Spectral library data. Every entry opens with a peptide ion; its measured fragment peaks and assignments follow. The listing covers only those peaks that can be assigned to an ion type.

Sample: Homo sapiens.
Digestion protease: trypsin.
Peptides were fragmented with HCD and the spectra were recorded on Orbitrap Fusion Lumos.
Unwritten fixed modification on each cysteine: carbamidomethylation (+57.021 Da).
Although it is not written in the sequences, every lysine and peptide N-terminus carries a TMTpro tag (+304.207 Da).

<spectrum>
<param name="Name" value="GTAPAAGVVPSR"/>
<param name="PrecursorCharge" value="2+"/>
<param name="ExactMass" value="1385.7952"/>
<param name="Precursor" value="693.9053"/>
<ms2>
  <ion moz="175.119" h="35" ann="y1"/>
  <ion moz="245.125" h="9" ann="y2-NH3"/>
  <ion moz="305.214" h="10" ann="tag ion"/>
  <ion moz="342.177" h="57" ann="y3-NH3"/>
  <ion moz="359.204" h="46" ann="y3"/>
  <ion moz="362.236" h="23" ann="b1"/>
  <ion moz="396.224" h="10" ann="internal PAAGV"/>
  <ion moz="435.289" h="6" ann="a2"/>
  <ion moz="458.273" h="11" ann="y4"/>
  <ion moz="463.284" h="33" ann="b2"/>
  <ion moz="495.293" h="9" ann="internal PAAGVV"/>
  <ion moz="506.327" h="13" ann="a3"/>
  <ion moz="534.321" h="61" ann="b3"/>
  <ion moz="557.340" h="9" ann="y5"/>
  <ion moz="614.362" h="18" ann="y6"/>
  <ion moz="684.900" h="42" ann="prec-H2O^2"/>
  <ion moz="702.411" h="16" ann="b5"/>
  <ion moz="773.449" h="13" ann="b6"/>
  <ion moz="830.470" h="52" ann="b7"/>
  <ion moz="853.489" h="100" ann="y9"/>
  <ion moz="901.544" h="10" ann="a8"/>
  <ion moz="924.526" h="41" ann="y10"/>
  <ion moz="929.538" h="64" ann="b8"/>
  <ion moz="1025.574" h="32" ann="y11"/>
  <ion moz="1028.605" h="57" ann="b9"/>
</ms2>
</spectrum>
Match confidence: 99%

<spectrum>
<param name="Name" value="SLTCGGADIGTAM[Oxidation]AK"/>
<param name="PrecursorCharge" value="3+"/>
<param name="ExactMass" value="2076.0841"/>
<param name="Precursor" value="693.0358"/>
<ms2>
  <ion moz="201.123" h="6" ann="internal DI-CO"/>
  <ion moz="219.080" h="4" ann="internal AM[Oxidation]"/>
  <ion moz="229.118" h="4" ann="internal DI"/>
  <ion moz="244.093" h="4" ann="internal GAD"/>
  <ion moz="275.081" h="3" ann="internal CGG"/>
  <ion moz="301.114" h="10" ann="internal GGAD"/>
  <ion moz="303.201" h="8" ann="y3-CH4SO^2"/>
  <ion moz="305.214" h="7" ann="tag ion"/>
  <ion moz="335.200" h="5" ann="y3^2"/>
  <ion moz="392.247" h="7" ann="b1"/>
  <ion moz="451.320" h="50" ann="y1"/>
  <ion moz="505.331" h="15" ann="b2"/>
  <ion moz="522.357" h="48" ann="y2"/>
  <ion moz="588.366" h="4" ann="b3-H2O"/>
  <ion moz="605.395" h="22" ann="y3-CH4SO"/>
  <ion moz="606.379" h="30" ann="b3"/>
  <ion moz="669.393" h="22" ann="y3"/>
  <ion moz="676.431" h="9" ann="y4-CH4SO"/>
  <ion moz="740.430" h="15" ann="y4"/>
  <ion moz="748.398" h="4" ann="b4-H2O"/>
  <ion moz="766.409" h="23" ann="b4"/>
  <ion moz="777.479" h="5" ann="y5-CH4SO"/>
  <ion moz="823.431" h="10" ann="b5"/>
  <ion moz="834.501" h="18" ann="y6-CH4SO"/>
  <ion moz="841.476" h="4" ann="y5"/>
  <ion moz="880.452" h="14" ann="b6"/>
  <ion moz="898.499" h="15" ann="y6"/>
  <ion moz="951.489" h="21" ann="b7"/>
  <ion moz="1066.516" h="100" ann="b8"/>
  <ion moz="1179.598" h="12" ann="b9"/>
  <ion moz="1236.621" h="7" ann="b10"/>
  <ion moz="1337.659" h="4" ann="b11"/>
</ms2>
</spectrum>
Match confidence: 99%